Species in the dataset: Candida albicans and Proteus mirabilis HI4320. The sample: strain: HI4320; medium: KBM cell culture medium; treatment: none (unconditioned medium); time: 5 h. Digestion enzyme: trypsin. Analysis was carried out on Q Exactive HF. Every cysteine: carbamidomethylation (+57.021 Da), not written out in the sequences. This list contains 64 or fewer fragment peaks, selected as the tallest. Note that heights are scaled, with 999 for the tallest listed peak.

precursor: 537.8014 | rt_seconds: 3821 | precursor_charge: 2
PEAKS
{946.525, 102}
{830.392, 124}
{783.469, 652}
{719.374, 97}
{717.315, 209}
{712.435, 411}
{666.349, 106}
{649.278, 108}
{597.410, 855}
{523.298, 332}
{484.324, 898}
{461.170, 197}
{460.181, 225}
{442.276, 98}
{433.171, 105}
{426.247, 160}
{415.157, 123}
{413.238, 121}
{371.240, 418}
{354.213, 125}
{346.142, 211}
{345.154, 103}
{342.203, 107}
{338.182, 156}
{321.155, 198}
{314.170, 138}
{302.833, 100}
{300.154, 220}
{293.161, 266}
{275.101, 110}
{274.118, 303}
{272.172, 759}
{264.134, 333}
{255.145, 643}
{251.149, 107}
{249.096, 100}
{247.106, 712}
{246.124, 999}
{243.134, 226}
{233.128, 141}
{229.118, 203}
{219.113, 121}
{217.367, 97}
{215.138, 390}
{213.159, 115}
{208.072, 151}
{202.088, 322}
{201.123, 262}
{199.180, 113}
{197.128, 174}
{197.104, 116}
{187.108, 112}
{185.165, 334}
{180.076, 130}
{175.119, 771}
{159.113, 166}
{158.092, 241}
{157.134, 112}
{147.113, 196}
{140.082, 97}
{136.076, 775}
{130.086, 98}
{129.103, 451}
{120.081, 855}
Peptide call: QYADIIVPR, probability 0.99
Mods: none | Molecular formula: C49H79N13O14 | Share of listed intensity explained: 54% | Bond coverage: 7 of 8 | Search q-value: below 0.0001 | Species: Proteus mirabilis | Residues whose order the peaks leave open: Q1-Y2
Peaks accounted for: [(175.119, "y1 +R"), (272.172, "y2 +P"), (371.240, "y3 +V"), (484.324, "y4 +I"), (597.410, "y5 +I"), (712.435, "y6 +D"), (783.469, "y7 +A"), (158.092, "y1-NH3"), (255.145, "y2-NH3"), (354.213, "y3-NH3"), (274.118, "b2-H2O"), (275.101, "b2-NH3"), (345.154, "b3-H2O"), (346.142, "b3-NH3"), (460.181, "b4-H2O"), (461.170, "b4-NH3"), (264.134, "a2"), (185.165, "int(IV-CO)"), (197.128, "int(VP)"), (201.123, "int(DI-CO)"), (213.159, "int(IV)"), (229.118, "int(DI)"), (300.154, "int(ADI)"), (342.203, "int(DII)"), (413.238, "int(ADII)"), (136.076, "immonium Y")]